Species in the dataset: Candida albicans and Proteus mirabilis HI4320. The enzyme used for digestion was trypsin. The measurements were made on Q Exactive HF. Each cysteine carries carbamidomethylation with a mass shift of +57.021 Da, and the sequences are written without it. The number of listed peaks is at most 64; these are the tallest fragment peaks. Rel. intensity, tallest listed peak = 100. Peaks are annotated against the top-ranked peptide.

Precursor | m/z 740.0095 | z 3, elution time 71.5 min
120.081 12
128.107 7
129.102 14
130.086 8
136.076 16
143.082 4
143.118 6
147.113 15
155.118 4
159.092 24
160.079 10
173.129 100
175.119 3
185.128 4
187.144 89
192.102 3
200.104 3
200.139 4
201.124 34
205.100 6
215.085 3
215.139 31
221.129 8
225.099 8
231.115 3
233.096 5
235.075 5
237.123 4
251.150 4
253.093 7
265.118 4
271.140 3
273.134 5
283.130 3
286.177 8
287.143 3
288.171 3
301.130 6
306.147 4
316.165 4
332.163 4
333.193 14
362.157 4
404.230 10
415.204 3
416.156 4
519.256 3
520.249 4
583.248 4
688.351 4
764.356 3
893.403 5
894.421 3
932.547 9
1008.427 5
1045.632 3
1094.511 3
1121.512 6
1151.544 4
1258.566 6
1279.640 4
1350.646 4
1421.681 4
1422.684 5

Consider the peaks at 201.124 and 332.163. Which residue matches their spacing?
Measured gap 131.039 versus residue mass 131.040: a match to methionine (M).

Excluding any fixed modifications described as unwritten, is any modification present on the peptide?
No, nothing to report.

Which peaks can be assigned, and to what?
147.113 [y1+ +K], 333.193 [y2+ +W], 404.230 [y3+ +A], 519.256 [y4+ +D], 764.356 [y7+ +TGS], 893.403 [y8+ +E], 1008.427 [y9+ +D], 1121.512 [y10+ +L], 1258.566 [y11+ +H], 201.124 [b2+ +TV], 332.163 [b3+ +M], 129.102 [y1-H2O+], 130.086 [y1-NH3+], 316.165 [y2-NH3+], 415.204 [b4-H2O+], 173.129 [a2+], 205.100 [internal MT-CO], 215.085 [internal MT-H2O], 225.099 [internal SH], 231.115 [internal VM], 233.096 [internal MT], 251.150 [internal HL], 306.147 [internal TFG], 362.157 [internal SHH], 120.081 [immonium F], 159.092 [immonium W]

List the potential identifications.
TVMTFGVSHHLDETGSDAWK
Confidence: firm
Other contenders: none

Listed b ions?
b2 and b3.

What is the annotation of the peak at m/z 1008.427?
The ion at m/z 1008.427 is y9+, corresponding to the last 9 residues (DETGSDAWK), charge 1+.

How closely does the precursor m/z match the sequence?
With a calculated m/z of 740.0126, the error comes to -4.2 ppm.

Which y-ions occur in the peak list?
y1, y2, y3, y4, y7, y8, y9, y10 and y11.